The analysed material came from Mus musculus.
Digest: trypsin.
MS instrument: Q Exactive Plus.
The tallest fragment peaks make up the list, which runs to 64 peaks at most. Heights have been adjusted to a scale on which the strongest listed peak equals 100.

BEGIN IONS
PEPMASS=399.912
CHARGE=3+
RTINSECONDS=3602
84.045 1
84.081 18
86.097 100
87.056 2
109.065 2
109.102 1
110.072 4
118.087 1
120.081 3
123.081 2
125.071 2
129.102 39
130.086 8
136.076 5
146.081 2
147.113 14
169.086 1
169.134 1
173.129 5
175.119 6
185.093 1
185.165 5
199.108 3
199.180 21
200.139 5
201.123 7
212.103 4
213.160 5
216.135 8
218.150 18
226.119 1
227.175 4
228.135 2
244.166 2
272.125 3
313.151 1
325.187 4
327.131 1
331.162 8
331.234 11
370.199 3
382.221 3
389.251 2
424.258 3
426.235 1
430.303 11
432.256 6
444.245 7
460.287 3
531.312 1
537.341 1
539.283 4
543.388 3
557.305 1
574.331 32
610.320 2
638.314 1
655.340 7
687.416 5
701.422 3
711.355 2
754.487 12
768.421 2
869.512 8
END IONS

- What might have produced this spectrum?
  LSKDPNIVIAK
ID confidence: almost certain

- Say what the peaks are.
  147.11,y1
218.15,y2
331.23,y3
430.30,y4
543.39,y5
754.49,y7
869.51,y8
201.12,b2
444.25,b4
655.34,b6
768.42,b7
129.10,y1-H2O
130.09,y1-NH3
200.14,y2-H2O
426.24,b4-H2O
638.31,b6-NH3
173.13,a2
185.17,internal IV-CO
212.10,internal PN
213.16,internal IV
216.14,internal SK
228.14,internal NI
313.15,internal SKD-H2O
325.19,internal PNI
327.13,internal DPN
331.16,internal SKD
424.26,internal PNIV
537.34,internal PNIVI
84.08,immonium K-NH3
86.10,immonium L/I
87.06,immonium N